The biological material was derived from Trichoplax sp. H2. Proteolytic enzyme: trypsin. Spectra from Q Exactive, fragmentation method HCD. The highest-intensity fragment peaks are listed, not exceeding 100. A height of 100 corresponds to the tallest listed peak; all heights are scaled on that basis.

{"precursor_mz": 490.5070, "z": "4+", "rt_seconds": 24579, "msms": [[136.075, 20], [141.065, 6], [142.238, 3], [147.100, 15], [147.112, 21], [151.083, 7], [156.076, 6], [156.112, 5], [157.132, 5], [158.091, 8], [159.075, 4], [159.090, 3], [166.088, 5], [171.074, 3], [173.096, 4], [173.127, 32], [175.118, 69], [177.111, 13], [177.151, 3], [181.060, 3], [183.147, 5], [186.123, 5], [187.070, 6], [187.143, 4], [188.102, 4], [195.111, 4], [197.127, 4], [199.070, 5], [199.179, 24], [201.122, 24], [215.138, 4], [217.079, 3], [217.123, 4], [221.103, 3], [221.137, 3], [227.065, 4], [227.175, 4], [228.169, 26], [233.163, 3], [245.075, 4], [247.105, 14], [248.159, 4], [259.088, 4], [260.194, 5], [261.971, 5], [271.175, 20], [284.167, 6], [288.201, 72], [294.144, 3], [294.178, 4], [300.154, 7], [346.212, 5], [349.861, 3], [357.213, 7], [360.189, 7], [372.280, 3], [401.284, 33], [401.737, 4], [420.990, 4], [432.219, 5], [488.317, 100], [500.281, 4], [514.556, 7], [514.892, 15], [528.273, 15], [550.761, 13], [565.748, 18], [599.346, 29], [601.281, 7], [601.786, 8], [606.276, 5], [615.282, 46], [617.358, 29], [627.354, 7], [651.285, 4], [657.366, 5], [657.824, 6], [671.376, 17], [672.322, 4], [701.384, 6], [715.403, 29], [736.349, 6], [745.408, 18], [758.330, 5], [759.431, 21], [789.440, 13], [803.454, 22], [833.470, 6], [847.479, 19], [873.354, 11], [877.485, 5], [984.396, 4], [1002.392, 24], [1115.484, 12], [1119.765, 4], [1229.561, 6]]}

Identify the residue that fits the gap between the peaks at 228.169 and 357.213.
Subtraction gives 129.044, which matches the residue mass of glutamate (E) (129.043).

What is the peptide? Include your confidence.
VKEDDDLREEIESILR, very high

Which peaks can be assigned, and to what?
y1-NH3: 158.091
internal SI-CO: 173.127
y1: 175.118
internal ES-H2O: 199.070
internal IL-CO: 199.179
internal SI: 201.122
internal ES: 217.079
internal ED-H2O: 227.065
internal IL: 227.175
b2: 228.169
internal ED: 245.075
y2-NH3: 271.175
y2: 288.201
b3: 357.213
y3: 401.284
y4: 488.317
internal LREE: 528.273
b9++: 550.761
y5-H2O: 599.346
b10-H2O++: 606.276
b10++: 615.282
y5: 617.358
b12++: 736.349
b10: 1229.561